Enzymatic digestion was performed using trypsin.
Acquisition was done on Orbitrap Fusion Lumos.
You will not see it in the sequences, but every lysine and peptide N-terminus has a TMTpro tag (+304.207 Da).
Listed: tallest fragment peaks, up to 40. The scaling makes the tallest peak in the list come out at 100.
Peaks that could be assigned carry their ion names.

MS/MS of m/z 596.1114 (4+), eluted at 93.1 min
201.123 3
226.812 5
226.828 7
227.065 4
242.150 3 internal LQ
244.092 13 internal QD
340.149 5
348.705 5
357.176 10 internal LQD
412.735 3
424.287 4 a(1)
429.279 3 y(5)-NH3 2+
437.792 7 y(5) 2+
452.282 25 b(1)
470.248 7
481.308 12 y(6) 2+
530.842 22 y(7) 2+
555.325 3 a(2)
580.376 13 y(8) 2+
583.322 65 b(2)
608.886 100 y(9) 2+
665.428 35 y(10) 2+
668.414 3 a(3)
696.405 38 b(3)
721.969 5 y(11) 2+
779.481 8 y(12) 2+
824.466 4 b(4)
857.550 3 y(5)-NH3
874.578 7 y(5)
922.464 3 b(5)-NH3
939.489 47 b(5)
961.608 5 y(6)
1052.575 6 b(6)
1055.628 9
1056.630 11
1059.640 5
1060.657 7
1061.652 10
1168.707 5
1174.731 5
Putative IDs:
1) FMLQDLLGVVSPGLKR | 99%
Modifications: only the fixed ones
Theoretical neutral mass: 2380.4162 Da
Error: +0.1 ppm
Share of listed intensity explained: 83%
Residues the ladder does not order: P12-R16